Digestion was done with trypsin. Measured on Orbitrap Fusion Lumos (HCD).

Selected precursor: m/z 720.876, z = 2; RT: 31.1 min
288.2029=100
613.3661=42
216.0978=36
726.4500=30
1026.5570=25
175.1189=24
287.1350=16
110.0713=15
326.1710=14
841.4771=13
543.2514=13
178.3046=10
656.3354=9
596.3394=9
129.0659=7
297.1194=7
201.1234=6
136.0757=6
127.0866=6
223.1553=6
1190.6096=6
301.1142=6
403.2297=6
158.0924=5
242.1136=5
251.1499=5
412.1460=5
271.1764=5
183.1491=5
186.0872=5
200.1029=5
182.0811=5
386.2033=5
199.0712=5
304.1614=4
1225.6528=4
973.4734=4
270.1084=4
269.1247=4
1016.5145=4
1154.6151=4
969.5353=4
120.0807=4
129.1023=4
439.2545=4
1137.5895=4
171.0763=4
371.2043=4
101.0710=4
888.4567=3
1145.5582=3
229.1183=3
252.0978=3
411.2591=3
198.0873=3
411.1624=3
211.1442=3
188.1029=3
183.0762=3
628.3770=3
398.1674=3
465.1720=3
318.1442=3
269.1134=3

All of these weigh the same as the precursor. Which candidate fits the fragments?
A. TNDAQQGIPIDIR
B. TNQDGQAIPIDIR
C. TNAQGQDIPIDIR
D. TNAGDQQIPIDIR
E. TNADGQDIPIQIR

C fits best. In terms of matched b and y ions, the counts are 7 for A, 7 for B, 12 for C, 9 for D and 6 for E.

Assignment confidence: very high
Matched peaks:
175.1189 y1
288.2029 y2
403.2297 y3
613.3661 y5
726.4500 y6
841.4771 y7
969.5353 y8
1026.5570 y9
1154.6151 y10
1225.6528 y11
216.0978 b2
287.1350 b3
158.0924 y1-NH3
271.1764 y2-NH3
386.2033 y3-NH3
596.3394 y5-NH3
1137.5895 y10-NH3
198.0873 b2-H2O
199.0712 b2-NH3
269.1247 b3-H2O
270.1084 b3-NH3
398.1674 b4-NH3
188.1029 a2
183.1491 int IP-CO
186.0872 int NA
200.1029 int AQ
201.1234 int DI-CO
211.1442 int IP
229.1183 int DI
301.1142 int GQD
326.1710 int DIP
439.2545 int DIPI
101.0710 imm Q